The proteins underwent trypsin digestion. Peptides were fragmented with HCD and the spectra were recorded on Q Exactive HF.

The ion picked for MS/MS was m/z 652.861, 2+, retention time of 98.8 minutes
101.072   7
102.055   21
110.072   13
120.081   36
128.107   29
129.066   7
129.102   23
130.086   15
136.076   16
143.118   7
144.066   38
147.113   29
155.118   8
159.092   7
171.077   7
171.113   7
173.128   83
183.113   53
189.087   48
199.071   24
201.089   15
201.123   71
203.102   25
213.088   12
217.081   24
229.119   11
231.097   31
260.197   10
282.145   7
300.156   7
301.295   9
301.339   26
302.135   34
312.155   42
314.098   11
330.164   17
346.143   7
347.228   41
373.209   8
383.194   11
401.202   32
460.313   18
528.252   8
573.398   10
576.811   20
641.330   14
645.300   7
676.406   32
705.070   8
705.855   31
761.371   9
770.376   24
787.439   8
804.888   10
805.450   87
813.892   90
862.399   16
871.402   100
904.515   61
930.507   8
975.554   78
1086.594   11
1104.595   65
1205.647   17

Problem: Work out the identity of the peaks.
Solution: [(102.055, "imm E"), (129.102, "y1-18"), (130.086, "y1-17"), (143.118, "internal AV-28"), (147.113, "y1"), (171.113, "internal AV"), (173.128, "a2"), (183.113, "b2-18"), (201.123, "b2"), (203.102, "internal TE-28"), (213.088, "internal TE-18"), (229.119, "internal VE"), (231.097, "internal TE"), (260.197, "y2"), (282.145, "internal EAV-18"), (300.156, "internal EAV"), (302.135, "internal TEA"), (312.155, "b3-18"), (330.164, "b3"), (346.143, "internal ECL"), (347.228, "y3"), (373.209, "a4"), (383.194, "b4-18"), (401.202, "b4"), (460.313, "y4"), (573.398, "y5"), (676.406, "y6"), (787.439, "y7-18"), (805.450, "y7"), (904.515, "y8"), (975.554, "y9"), (1086.594, "y10-18"), (1104.595, "y10"), (1205.647, "y11")]

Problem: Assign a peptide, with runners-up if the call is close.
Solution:
* VTEAVECLLSLK [99%]

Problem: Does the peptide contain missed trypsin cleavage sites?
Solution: Zero.

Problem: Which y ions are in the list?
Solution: y1, y2, y3, y4, y5, y6, y7, y8, y9, y10 and y11.

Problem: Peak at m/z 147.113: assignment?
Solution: Peak m/z 147.113 -> y1: the last residue (K), charge 1+.

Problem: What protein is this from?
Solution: Bifunctional glutamate/proline--tRNA ligase (Eprs1, Q8CGC7), residues 850 to 861.